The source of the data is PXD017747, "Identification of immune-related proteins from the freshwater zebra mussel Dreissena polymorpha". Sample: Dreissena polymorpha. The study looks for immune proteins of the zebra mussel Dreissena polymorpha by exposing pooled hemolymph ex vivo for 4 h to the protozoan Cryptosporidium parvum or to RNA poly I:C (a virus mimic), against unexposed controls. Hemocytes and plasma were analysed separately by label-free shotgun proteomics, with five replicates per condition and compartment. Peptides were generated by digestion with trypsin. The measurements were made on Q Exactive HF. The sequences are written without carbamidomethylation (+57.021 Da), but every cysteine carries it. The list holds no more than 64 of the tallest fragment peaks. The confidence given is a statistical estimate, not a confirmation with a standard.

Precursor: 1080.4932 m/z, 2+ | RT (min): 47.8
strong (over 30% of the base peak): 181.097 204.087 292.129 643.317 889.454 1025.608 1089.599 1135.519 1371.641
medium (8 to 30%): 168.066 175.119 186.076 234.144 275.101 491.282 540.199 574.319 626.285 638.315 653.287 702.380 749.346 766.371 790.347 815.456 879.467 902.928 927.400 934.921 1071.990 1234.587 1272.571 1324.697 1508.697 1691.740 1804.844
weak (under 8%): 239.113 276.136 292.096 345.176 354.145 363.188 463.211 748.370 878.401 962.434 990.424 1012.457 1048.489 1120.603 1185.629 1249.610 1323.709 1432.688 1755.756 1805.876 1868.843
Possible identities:
1) YQLGSDCSCPILQM[Oxidation]KESK: 0.99
Formula: C89H146N24O32S3 | Theoretical neutral mass: 2158.9697 Da | Bonds covered: 10 of 17 | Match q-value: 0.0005 | From protein: Alpha-2-macroglobulin (DPMN_107739, A0A9D4K7I7) | Protein positions: 1697-1714 | Protein's organism: Dreissena polymorpha | Measured neutral mass: 2158.972 Da | Stretches of unproven order: Y1-Q2, G4-S8, P10-I11, S17-K18
Peaks accounted for: 234.144 y2, 363.188 y3, 491.282 y4, 638.315 y5, 766.371 y6, 879.467 y7, 1089.599 y9, 1249.610 y10, 1755.756 y15, 878.401 y15^2, 1868.843 y16, 934.921 y16^2, 292.129 b2, 345.176 y3-H2O, 574.319 y5-CH4SO, 748.370 y6-H2O, 749.346 y6-NH3, 815.456 y7-CH4SO, 1185.629 y10-CH4SO, 1432.688 y12-CH4SO, 1804.844 y16-CH4SO, 902.928 y16-CH4SO^2, 275.101 b2-NH3, 1048.489 p-CH4SO^2, 1071.990 p-NH3^2